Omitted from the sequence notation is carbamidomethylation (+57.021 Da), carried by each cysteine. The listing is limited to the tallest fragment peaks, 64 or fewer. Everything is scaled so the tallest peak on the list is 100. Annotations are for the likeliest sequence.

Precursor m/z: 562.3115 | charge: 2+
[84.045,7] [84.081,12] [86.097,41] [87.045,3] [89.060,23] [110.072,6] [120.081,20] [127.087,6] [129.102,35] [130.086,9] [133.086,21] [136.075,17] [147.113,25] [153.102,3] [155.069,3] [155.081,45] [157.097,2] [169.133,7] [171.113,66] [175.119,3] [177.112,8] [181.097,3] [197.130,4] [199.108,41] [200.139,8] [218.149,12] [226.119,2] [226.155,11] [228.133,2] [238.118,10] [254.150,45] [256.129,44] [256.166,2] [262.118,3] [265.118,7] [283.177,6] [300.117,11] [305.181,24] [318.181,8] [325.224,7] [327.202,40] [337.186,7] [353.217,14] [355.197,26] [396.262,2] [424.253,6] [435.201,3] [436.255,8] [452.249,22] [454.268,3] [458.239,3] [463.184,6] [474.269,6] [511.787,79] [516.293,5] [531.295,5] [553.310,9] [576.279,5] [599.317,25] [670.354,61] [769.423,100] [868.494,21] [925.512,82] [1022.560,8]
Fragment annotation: 84.081: immonium K-NH3; 120.081: immonium F; 127.087: internal PG-CO; 129.102: y1-H2O; 130.086: y1-NH3; 147.113: y1; 155.081: internal PG; 157.097: internal GV; 171.113: a2; 181.097: b2-H2O; 199.108: b2; 200.139: y2-H2O; 218.149: y2; 228.133: a3; 238.118: b3-H2O; 254.150: internal PGV; 256.129: b3; 256.166: internal GVV; 305.181: y3; 318.181: internal VAF; 327.202: a4; 337.186: b4-H2O; 353.217: internal PGVV; 355.197: b4; 424.253: internal PGVVA; 436.255: b5-H2O; 452.249: y4; 454.268: b5; 511.787: y10²⁺; 553.310: p-H2O²⁺; 599.317: y5; 670.354: y6; 769.423: y7; 868.494: y8; 925.512: y9; 1022.560: y10
Rank 1: TPGVVAFFSAK 99%
Monoisotopic mass: 1122.6073 Da
Error: +1.0 ppm
Share of listed intensity explained: 80%
Bond coverage: 10 of 10
Measured neutral mass: 1122.608 Da

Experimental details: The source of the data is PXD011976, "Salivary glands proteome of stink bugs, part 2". The material is from Nezara viridula. Sample details: material: salivary glands; sex and stage: mature female; extract: soluble protein extract, trypsin digest. The proteins underwent trypsin digestion. Instrument for these spectra: Q Exactive Plus.